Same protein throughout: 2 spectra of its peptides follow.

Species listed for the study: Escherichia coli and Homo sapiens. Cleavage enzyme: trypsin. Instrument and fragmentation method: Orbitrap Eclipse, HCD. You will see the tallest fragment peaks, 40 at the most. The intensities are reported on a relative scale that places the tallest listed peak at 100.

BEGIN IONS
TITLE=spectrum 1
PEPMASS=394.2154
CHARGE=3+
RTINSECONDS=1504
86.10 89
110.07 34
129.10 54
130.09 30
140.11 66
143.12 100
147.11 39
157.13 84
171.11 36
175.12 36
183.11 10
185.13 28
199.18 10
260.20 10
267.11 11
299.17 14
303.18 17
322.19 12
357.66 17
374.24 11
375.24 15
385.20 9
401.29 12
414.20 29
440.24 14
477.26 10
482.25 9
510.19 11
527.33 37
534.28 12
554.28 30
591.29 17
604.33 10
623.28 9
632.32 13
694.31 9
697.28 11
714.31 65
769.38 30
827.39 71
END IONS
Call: LNK[Propionyl]HEENLK [90%]
Identified fragments:
y1+ 147.11
y2+ 260.20
y3+ 374.24
y5+ 632.32
y6+ 769.38
y6++ 385.20
y7++ 477.26
y8++ 534.28
y1-H2O+ 129.10
y1-NH3+ 130.09
internal HEEN 510.19
Imm-L/I 86.10
Imm-H 110.07

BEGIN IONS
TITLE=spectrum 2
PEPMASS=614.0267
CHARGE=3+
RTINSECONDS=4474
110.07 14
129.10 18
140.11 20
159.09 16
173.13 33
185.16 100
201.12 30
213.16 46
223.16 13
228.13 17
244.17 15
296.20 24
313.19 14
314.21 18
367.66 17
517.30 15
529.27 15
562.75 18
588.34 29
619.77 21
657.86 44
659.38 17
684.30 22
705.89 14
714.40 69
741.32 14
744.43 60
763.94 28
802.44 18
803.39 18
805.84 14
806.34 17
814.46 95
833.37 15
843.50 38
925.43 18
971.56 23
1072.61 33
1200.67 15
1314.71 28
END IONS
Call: VLTVINQTQK[Propionyl]ENLRK [90%]
Identified fragments:
y5+ 659.38
y6+ 843.50
y7+ 971.56
y8+ 1072.61
y9+ 1200.67
y10+ 1314.71
y10++ 657.86
y11++ 714.40
y12++ 763.94
y13++ 814.46
b2+ 213.16
b3+ 314.21
y1-H2O+ 129.10
y11-NH3++ 705.89
b3-H2O+ 296.20
a2+ 185.16
internal TV-CO 173.13
internal TV 201.12
internal IN 228.13
internal QK[Propionyl] 313.19

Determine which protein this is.
Large ribosomal subunit protein uL29 (RPL35, P42766, Homo sapiens).

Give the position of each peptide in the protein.
VLTVINQTQKENLRK (57-71), LNKHEENLK (95-103).

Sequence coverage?
They cover 20% of the protein, 24 of its 123 residues.